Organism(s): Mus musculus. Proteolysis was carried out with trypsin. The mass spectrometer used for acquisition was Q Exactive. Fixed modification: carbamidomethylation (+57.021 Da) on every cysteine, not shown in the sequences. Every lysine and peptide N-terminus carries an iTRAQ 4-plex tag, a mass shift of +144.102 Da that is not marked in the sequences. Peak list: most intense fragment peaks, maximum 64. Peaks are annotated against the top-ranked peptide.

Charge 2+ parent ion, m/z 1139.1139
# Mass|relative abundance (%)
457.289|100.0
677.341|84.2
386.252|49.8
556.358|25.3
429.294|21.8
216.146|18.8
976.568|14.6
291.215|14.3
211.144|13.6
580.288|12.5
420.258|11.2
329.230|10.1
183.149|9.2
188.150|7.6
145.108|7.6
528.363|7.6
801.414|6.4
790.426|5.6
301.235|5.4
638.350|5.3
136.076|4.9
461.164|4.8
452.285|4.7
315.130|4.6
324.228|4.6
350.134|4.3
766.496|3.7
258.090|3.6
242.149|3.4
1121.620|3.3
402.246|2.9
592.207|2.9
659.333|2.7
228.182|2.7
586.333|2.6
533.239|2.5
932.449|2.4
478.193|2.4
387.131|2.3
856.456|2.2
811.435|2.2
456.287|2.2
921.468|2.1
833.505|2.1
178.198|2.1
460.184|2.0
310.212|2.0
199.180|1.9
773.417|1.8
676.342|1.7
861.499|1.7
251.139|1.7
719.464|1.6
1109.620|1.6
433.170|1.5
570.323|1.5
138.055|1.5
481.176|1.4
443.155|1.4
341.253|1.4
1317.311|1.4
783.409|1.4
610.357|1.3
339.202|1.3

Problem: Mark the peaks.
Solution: 291.215: y1, 420.258: y2, 580.288: y3, 677.341: y4, 790.426: y5, 921.468: y6, 216.146: b1, 329.230: b2, 386.252: b3, 457.289: b4, 556.358: b5, 766.496: b7, 402.246: y2-H2O, 659.333: y4-H2O, 188.150: a1, 301.235: a2, 429.294: a4, 528.363: a5, 183.149: int(PL-CO), 211.144: int(PL), 242.149: int(IQ), 258.090: int(PC), 310.212: int(VPL), 315.130: int(QGE), 324.228: int(PLI), 350.134: int(GEY), 387.131: int(PCE), 452.285: int(PLIQ), 478.193: int(QGEY), 481.176: int(GEYM), 638.350: int(PLIQGE), 136.076: immonium Y, 145.108: whole tag

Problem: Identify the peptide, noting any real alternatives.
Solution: AIGAVPLIQGEYMIPCEK
Confidence in the match: 99%
Close rivals: none

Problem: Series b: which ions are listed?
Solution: b1, b2, b3, b4, b5 and b7.

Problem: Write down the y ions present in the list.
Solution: y1, y2, y3, y4, y5 and y6.

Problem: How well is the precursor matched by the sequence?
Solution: The error is -0.9 ppm, given a calculated m/z of 1139.1149.